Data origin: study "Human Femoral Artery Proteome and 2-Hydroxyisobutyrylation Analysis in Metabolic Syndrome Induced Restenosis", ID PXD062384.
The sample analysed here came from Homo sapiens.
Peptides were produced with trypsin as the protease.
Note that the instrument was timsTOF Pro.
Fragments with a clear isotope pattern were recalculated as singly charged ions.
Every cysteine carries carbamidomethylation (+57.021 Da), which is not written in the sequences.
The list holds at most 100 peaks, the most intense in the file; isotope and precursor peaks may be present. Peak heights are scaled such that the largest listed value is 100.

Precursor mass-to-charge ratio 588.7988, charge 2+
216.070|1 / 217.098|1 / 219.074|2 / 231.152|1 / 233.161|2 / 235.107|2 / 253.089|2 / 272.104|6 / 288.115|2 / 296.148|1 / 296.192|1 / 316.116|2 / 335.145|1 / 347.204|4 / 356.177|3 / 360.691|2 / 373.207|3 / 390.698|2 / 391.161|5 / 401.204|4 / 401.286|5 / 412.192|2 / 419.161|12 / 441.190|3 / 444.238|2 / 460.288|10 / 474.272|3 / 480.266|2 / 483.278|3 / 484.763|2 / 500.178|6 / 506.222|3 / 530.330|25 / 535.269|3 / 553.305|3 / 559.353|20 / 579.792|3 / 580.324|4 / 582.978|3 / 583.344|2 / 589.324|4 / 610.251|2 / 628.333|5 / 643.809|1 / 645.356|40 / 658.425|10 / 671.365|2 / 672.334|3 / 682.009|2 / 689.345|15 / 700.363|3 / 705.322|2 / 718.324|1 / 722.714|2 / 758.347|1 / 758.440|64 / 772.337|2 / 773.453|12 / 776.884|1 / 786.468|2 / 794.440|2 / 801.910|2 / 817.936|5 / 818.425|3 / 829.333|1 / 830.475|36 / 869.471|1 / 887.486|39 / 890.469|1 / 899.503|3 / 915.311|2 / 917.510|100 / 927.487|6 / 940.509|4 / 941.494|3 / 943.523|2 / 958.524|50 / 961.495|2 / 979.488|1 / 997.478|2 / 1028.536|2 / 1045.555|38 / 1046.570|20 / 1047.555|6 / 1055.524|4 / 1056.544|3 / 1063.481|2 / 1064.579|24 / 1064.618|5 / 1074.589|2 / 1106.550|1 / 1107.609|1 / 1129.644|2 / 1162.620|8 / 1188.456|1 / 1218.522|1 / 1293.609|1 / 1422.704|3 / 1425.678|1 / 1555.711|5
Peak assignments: y3 +IIR (401.286); y4 +E (530.330); y5 +N[+0.9840] (645.356); y6 +I (758.440); y7 +E (887.486); y8 +A (958.524); y9 +S (1045.555); b4 (419.161); y5-NH3 (628.333); y7-H2O (869.471); y8-H2O (940.509); y8-NH3 (941.494); y9-NH3 (1028.536); b3-H2O (272.104); parent-H2O++ (579.792); internal SAEI (401.204)
Peptide matches: {"MSAEIN[+0.9840]EIIR": "secure, 99%"}
PTMs: deamidation on N6 | Chemical formula: C49H85N13O18S | Matched intensity: 41% | Backbone bonds with an ion: 7 of 9 | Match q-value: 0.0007 | Protein's organism: Homo sapiens | Measured neutral mass: 1175.583 Da | Stretches of unproven order: I8-R10